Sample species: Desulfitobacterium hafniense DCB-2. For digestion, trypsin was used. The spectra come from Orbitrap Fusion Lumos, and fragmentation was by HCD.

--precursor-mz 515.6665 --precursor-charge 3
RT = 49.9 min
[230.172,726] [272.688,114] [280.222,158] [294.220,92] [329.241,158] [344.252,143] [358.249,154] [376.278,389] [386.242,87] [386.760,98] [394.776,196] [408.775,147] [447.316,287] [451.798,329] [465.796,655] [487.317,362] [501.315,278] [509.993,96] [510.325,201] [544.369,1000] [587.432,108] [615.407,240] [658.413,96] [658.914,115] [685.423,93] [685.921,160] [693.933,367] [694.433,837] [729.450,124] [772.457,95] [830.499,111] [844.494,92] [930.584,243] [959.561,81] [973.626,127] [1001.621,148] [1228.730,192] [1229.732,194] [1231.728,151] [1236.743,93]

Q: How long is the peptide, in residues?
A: Peptide length = 8 residues.

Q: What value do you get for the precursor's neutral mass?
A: It is 1543.978 Da, since (m/z − 1.00728) × 3 gives that value.

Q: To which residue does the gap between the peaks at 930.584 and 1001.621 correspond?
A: It works out to 71.037, which fits alanine (A) (residue mass 71.037).

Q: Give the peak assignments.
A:
ion	m/z
y1	376.278
y2	447.316
y3	544.369
y3 2+	272.688
y4	615.407
y5	729.450
y6	830.499
b1	587.432
b1 2+	294.220
b2 2+	358.249
b3 2+	408.775
b4	930.584
b4 2+	465.796
b5	1001.621
b5 2+	501.315
a5	973.626
precursor-NH3 3+	509.993
tag ion	230.172

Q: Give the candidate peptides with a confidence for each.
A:
- [+229.1629]-K[+229.1629]QTNAPAK[+229.1629] (prob. 99%)

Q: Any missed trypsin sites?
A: Yes: after K1 (1 in all).

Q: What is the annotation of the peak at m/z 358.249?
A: m/z 358.249 is b2 2+: the first 2 residues (KQ), charge 2+.

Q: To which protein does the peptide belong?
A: Protein translocase subunit SecE (secE, B8G1U8), residues 6 to 13.